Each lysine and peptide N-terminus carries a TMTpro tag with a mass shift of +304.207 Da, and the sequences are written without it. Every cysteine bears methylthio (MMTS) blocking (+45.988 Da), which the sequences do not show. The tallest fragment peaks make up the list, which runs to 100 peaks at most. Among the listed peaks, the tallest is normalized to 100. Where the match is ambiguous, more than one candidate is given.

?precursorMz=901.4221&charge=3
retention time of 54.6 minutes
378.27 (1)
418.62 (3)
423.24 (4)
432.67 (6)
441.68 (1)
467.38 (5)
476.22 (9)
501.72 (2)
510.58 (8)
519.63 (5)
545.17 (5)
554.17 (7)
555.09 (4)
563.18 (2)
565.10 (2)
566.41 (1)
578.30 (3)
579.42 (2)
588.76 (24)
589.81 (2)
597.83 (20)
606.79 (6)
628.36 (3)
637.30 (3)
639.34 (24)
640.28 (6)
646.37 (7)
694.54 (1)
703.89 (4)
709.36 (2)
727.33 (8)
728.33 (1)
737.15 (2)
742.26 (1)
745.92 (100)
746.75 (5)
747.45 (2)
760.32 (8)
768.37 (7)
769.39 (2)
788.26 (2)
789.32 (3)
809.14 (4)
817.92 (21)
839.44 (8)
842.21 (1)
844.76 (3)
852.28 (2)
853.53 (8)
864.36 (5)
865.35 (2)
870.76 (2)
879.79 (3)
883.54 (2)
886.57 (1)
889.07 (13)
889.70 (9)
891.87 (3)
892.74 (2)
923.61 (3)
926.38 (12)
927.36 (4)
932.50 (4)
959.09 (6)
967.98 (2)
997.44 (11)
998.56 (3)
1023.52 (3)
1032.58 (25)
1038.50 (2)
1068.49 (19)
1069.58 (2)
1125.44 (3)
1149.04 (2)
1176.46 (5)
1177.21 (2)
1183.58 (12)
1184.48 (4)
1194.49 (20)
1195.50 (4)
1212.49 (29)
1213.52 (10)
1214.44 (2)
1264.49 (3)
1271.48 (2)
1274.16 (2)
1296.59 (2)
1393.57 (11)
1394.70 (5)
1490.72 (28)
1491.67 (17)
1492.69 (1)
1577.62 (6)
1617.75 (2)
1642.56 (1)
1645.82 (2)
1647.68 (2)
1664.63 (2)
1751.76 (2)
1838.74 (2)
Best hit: TATCHSSSSPPIDAASAEPYGFR
P(correct): 99%
Alternative assignments: n/a
Modifications: only the fixed ones; Calculated mass: 2701.2437 Da; Precursor mass error: +0.3 ppm; Backbone bonds with an ion: 17 of 22; Source protein: Microtubule-associated protein 1B (MAP1B, P46821); Residues: 1811-1833; Organism: Homo sapiens
What each peak is: 432.67 is b5(2+); 476.22 is b6(2+); 578.30 is b3; 597.83 is b9-18(2+); 606.79 is b9(2+); 639.34 is y5; 640.28 is y5 iso1; 703.89 is b11(2+); 727.33 is b4; 728.33 is b4 iso1; 745.92 is y14(2+); 760.32 is b12(2+); 768.37 is y6; 769.39 is y6 iso1; 789.32 is y15(2+); 817.92 is b13(2+); 839.44 is y7; 853.53 is b14(2+); 864.36 is b5; 865.35 is b5 iso1; 889.07 is b15(2+); 926.38 is y8; 927.36 is y8 iso1; 932.50 is b16(2+); 997.44 is y9; 998.56 is y9 iso1; 1023.52 is b18-18(2+); 1032.58 is b18(2+); 1068.49 is y10; 1069.58 is y10 iso1; 1125.44 is b8; 1183.58 is y11; 1194.49 is b9-18; 1195.50 is b9-18 iso1; 1212.49 is b9; 1213.52 is b9 iso1; 1264.49 is b22(2+); 1296.59 is y12; 1393.57 is y13; 1394.70 is y13 iso1; 1490.72 is y14; 1491.67 is y14 iso1; 1577.62 is y15; 1664.63 is y16; 1751.76 is y17

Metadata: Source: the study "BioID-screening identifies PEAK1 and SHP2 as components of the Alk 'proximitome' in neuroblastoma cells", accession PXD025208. Sample organism: Homo sapiens. Streptavidin pull-down of biotinylated proteins, on-bead LysC/trypsin digestion, TMTpro 16-plex labelling, high-pH reversed-phase fractionation into 5 fractions; nanoLC C18 on Orbitrap Fusion Lumos, SPS-MS3 reporter quantitation. Conditions of this sample: strain: neuroblastoma cell line expressing inducible ALK-BirA*; material: cells; extract: streptavidin pull-down of biotinylated proteins. Proteins were digested with trypsin. Spectra from Orbitrap Fusion Lumos, fragmentation method CID. Expect fragment mass errors of up to 0.5 m/z.